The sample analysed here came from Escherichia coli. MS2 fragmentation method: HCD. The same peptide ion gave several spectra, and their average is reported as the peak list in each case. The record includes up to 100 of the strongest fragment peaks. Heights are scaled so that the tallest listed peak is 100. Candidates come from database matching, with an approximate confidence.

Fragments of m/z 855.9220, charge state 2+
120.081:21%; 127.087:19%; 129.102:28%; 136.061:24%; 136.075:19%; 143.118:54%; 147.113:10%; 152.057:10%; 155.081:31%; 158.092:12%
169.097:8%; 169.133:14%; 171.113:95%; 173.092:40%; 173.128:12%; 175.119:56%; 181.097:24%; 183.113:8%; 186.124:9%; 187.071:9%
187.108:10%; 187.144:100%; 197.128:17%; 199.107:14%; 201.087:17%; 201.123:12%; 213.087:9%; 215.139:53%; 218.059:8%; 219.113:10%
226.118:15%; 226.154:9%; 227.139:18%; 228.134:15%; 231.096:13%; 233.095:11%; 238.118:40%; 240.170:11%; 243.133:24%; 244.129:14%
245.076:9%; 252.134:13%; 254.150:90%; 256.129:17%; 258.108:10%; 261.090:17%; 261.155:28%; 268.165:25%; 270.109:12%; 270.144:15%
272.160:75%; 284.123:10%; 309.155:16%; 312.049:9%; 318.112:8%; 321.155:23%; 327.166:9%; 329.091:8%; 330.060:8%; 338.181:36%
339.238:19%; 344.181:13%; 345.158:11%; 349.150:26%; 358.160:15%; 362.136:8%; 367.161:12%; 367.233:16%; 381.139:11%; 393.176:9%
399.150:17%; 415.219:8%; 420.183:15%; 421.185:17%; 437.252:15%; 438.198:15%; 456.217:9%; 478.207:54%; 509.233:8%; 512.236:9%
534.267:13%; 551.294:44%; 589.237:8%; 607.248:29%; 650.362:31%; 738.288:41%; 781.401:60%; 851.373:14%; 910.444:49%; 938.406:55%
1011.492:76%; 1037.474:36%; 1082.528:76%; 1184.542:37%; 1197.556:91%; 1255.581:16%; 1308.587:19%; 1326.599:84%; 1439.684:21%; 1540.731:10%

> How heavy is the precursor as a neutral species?
1709.829 Da; that is (m/z − 1.00728) times 2.

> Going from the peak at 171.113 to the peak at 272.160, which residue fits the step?
Between the peaks lies a gap of 101.047, matching threonine (T), for which the residue mass is 101.048.

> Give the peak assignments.
mz,ion
175.12,y1+
338.18,y2+
437.25,y3+
551.29,y4+
650.36,y5+
781.40,y6+
910.44,y7+
1011.49,y8+
1082.53,y9+
1197.56,y10+
1326.60,y11+
1439.68,y12+
1540.73,y13+
171.11,b2+
272.16,b3+
158.09,y1-NH3+
321.16,y2-NH3+
534.27,y4-NH3+
1308.59,y11-H2O+
254.15,b3-H2O+
367.23,b4-H2O+
143.12,a2+
155.08,internal AT-H2O
173.09,internal AT
187.07,internal DA
187.14,internal TL-CO
197.13,internal TL-H2O
213.09,internal TE-H2O
215.14,internal TL
231.10,internal TE
233.10,internal EM-CO
243.13,internal LE
245.08,internal ED
261.09,internal EM
344.18,internal TLE
345.16,internal MVN
358.16,internal LED
362.14,internal TEM
415.22,internal ATLE
136.08,immonium Y

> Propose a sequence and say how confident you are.
VATLEDATEMVNVYR
Posterior probability: 99%

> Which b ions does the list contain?
b2 and b3.

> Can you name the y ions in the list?
y1, y2, y3, y4, y5, y6, y7, y8, y9, y10, y11, y12 and y13.